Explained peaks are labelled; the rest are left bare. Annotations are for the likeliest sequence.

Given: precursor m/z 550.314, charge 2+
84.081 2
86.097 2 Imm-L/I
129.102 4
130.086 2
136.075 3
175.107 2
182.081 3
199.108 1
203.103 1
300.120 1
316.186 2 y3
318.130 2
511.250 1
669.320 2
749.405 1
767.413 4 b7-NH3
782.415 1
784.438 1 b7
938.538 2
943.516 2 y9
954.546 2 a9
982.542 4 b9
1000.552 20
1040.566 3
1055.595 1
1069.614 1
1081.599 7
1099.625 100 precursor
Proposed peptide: RPRSLSSPTV
Match confidence: 90%
PTMs: none
Explained intensity: 66%
Bond coverage: 3 of 9
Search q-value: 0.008
Protein match: E3 ubiquitin-protein ligase NEDD4-like (NEDD4L, Q96PU5)

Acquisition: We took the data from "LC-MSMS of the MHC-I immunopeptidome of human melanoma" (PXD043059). This one is from Homo sapiens. Experimental condition: extract: MHC class I immunoprecipitated peptides. Digestion protocol: none (no protease). What were the spectra measured on? orbitrap.